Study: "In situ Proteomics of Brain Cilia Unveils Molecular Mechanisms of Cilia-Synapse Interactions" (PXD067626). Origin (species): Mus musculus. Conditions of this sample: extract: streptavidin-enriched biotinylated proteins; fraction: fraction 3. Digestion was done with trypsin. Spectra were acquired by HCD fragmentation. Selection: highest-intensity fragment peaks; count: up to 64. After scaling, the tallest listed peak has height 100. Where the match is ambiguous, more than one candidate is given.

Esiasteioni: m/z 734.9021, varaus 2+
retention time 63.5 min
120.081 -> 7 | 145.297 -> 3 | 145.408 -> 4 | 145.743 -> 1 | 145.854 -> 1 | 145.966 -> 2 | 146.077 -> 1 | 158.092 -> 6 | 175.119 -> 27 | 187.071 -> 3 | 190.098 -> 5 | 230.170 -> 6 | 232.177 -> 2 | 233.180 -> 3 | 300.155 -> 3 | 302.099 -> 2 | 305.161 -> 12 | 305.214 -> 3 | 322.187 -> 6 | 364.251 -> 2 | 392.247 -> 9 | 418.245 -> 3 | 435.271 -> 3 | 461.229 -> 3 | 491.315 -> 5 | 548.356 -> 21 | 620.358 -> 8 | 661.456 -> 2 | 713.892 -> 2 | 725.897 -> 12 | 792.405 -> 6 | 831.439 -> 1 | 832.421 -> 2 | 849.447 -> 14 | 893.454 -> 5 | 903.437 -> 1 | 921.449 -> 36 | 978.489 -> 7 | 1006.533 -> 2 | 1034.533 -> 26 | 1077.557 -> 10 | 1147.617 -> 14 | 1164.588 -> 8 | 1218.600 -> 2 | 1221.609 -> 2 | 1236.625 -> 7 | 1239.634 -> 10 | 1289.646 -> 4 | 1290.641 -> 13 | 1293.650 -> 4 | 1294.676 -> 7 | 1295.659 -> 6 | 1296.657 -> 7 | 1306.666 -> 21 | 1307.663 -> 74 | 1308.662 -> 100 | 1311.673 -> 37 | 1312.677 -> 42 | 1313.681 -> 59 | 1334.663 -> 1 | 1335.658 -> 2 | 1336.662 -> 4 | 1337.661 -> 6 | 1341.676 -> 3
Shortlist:
1) [TMTpro]-SVEDGELIFR (99%)
Modifications: a TMTpro tag on the N-terminus
Chemical formula: C59[13C]7H106N14[15N]2O21
Monoisotopic mass: 1467.7894 Da
Intensity explained: 37%
Bond coverage: 8 of 9
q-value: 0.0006
Termini: one end was not made by the enzyme
Order taken from the database: D4-G5
What each peak is:
| m/z | ion |
|---|---|
| 120.08 | imm F |
| 158.09 | y1-NH3 |
| 175.12 | y1 |
| 300.16 | GEL internal |
| 302.10 | EDG internal |
| 305.16 | y2-NH3 |
| 305.21 | intact tag |
| 322.19 | y2 |
| 364.25 | a1 |
| 392.25 | b1 |
| 418.25 | y3-NH3 |
| 435.27 | y3 |
| 491.32 | b2 |
| 548.36 | y4 |
| 620.36 | b3 |
| 725.90 | p-H2O++ |
| 792.41 | b5 |
| 831.44 | y7-H2O |
| 832.42 | y7-NH3 |
| 849.45 | y7 |
| 893.45 | a6 |
| 903.44 | b6-H2O |
| 921.45 | b6 |
| 978.49 | y8 |
| 1006.53 | a7 |
| 1034.53 | b7 |
| 1077.56 | y9 |
| 1147.62 | b8 |
| 1294.68 | b9 |